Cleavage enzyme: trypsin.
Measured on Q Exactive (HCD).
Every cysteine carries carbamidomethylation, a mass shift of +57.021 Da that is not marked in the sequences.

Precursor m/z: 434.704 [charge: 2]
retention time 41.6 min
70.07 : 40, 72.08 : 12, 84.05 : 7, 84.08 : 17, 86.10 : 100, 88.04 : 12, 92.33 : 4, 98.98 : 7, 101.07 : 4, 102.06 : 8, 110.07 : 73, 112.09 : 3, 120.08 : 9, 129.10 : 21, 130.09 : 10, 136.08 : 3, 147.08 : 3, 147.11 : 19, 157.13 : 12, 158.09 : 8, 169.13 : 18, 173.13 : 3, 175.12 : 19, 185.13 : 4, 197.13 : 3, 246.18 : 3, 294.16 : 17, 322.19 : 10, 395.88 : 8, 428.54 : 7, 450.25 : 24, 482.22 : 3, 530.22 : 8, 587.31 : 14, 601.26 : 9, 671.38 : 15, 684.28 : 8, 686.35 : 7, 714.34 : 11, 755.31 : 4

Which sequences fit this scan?
IASDCFR - very strong

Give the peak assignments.
86.10 -> immonium L/I | 88.04 -> immonium D | 112.09 -> immonium R-NH3 | 120.08 -> immonium F | 157.13 -> a2 | 158.09 -> y1-NH3 | 175.12 -> y1 | 185.13 -> b2 | 322.19 -> y2 | 482.22 -> y3 | 684.28 -> y5 | 755.31 -> y6

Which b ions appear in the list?
b2.

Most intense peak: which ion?
m/z 86.10 is assigned as immonium L/I, that is, the immonium ion of leucine or isoleucine.